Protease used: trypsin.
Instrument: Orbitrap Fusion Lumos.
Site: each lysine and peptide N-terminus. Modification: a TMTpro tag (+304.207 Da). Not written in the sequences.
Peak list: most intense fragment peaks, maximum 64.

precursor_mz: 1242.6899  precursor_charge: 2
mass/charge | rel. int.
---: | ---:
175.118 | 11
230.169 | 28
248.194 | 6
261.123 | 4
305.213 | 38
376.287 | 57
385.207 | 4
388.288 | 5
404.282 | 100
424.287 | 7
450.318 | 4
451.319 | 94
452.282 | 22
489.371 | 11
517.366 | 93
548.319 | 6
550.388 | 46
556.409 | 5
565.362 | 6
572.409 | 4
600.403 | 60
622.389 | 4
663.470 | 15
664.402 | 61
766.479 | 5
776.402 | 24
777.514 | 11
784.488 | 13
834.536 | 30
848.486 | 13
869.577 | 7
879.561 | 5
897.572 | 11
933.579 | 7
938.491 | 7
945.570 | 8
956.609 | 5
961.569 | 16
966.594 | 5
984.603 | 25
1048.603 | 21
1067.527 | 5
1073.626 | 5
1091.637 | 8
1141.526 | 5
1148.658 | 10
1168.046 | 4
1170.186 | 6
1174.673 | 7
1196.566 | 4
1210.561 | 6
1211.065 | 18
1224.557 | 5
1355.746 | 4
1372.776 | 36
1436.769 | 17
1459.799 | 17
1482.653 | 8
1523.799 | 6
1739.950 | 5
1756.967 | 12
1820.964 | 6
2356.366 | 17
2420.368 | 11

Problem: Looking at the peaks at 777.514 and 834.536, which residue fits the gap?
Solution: It works out to 57.022, which fits glycine (G) (residue mass 57.021).

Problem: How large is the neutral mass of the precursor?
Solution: The neutral mass is 2483.365 Da, from (m/z − 1.00728) × 2.

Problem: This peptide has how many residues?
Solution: Number of residues: 17.

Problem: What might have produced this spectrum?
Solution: VLM[+15.9949]PSLSPTM[+15.9949]EQGNIVK
Assignment confidence: 99%

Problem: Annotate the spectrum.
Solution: intact tag at 305.21 | a(1) at 376.29 | int PSLS at 385.21 | b(1) at 404.28 | y(1) at 451.32 | a(2) at 489.37 | b(2) at 517.37 | y(2) at 550.39 | b(3)-CH4SO at 600.40 | y(3) at 663.47 | b(3) at 664.40 | y(4) at 777.51 | b(5)-CH4SO at 784.49 | y(5) at 834.54 | b(5) at 848.49 | b(6)-CH4SO at 897.57 | a(6) at 933.58 | y(6)-NH3 at 945.57 | b(6) at 961.57 | b(7)-CH4SO at 984.60 | b(7) at 1048.60 | y(7)-H2O at 1073.63 | y(7) at 1091.64 | y(8)-CH4SO at 1174.67 | y(10)-CH4SO at 1372.78 | y(10) at 1436.77 | y(11)-CH4SO at 1459.80 | y(11) at 1523.80 | y(14)-CH4SO at 1756.97 | y(14) at 1820.96

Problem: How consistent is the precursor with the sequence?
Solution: The calculated value is m/z 1242.6885, and the resulting error is +1.1 ppm.

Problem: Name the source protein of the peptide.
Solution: Pyruvate dehydrogenase protein X component, mitochondrial (Pdhx, Q8BKZ9), residues 59 to 75.

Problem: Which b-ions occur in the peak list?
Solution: b1, b2, b3, b5, b6 and b7.

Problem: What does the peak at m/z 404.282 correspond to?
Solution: m/z 404.282: b(1), the first residue (V), charge 1+.